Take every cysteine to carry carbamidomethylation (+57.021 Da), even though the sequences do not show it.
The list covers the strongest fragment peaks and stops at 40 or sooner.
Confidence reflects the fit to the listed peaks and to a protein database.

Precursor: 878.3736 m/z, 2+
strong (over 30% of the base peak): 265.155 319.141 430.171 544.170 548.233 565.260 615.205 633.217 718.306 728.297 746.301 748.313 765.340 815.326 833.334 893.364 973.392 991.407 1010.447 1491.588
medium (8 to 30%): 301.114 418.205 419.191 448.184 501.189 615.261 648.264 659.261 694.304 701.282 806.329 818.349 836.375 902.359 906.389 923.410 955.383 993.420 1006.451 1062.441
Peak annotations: 265.155 (y2) | 301.114 (EGN internal) | 319.141 (GNF internal) | 418.205 (y4-H2O) | 419.191 (y4-NH3) | 448.184 (EGNF internal) | 544.170 (b5-H2O) | 548.233 (y5-NH3) | 565.260 (y5) | 615.205 (b6-H2O) | 633.217 (b6) | 694.304 (y6) | 718.306 (a7) | 728.297 (b7-H2O) | 746.301 (b7) | 748.313 (y7-NH3) | 765.340 (y7) | 815.326 (b8-H2O) | 833.334 (b8) | 836.375 (y8) | 902.359 (b9-H2O) | 906.389 (y9-NH3) | 923.410 (y9) | 973.392 (b10-H2O) | 991.407 (b10) | 993.420 (y10-NH3) | 1010.447 (y10) | 1062.441 (b11) | 1491.588 (b15)
Candidate: EMEDGALSSAAEEGNFV
Match confidence: high, 99%
Mods: none; Error: +1.2 ppm; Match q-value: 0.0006; Observed mass: 1754.733 Da; Specificity: one end was not made by the enzyme; Order not fixed by the main ion series: E1-A6, E13-N15, F16-V17

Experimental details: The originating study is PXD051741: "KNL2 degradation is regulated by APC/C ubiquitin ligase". Taxon: Arabidopsis thaliana. The sample: extract: IgG bead affinity purification, in-gel tryptic digest. The peptides come from proteins digested with trypsin. Acquisition instrument: maXis.